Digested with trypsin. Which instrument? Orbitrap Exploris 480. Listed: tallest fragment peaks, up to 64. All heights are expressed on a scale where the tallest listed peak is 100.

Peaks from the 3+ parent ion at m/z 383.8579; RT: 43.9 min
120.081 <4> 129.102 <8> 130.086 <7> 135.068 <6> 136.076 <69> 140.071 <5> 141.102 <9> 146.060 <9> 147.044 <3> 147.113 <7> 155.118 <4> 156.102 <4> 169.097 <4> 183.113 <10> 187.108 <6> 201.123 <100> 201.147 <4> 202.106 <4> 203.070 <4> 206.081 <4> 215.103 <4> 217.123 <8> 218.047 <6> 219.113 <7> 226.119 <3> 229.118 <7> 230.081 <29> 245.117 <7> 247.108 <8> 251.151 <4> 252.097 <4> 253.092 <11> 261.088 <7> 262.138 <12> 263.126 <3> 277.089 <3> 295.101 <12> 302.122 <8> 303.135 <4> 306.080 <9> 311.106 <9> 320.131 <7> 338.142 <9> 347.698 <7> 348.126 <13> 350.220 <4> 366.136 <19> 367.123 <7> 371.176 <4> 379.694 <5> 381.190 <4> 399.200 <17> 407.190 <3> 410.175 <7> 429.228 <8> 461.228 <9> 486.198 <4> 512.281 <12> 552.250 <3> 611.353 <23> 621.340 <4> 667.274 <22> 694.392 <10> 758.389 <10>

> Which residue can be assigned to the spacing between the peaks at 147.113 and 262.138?
The gap equals 115.025 and corresponds to aspartate (D), which has a residue mass of 115.027.

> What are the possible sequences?
DLYM(ox)VIHDK
How sure: very strong

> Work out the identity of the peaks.
129.102: y1-H2O
130.086: y1-NH3
136.076: imm(Y)
147.113: y1
201.123: a2
229.118: b2
245.117: y2-NH3
251.151: internal-IH
253.092: internal-HD
262.138: y2
311.106: internal-YM(ox)
347.698: y6-CH4SO++
350.220: internal-VIH
379.694: y6++
381.190: y3-H2O
399.200: y3
410.175: internal-YM(ox)V
429.228: y7-CH4SO++
461.228: y7++
512.281: y4
611.353: y5
694.392: y6-CH4SO
758.389: y6

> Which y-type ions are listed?
y1, y2, y3, y4, y5, y6 and y7.

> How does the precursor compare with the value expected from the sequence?
Using the theoretical m/z of 383.8585, one obtains an error of -1.5 ppm.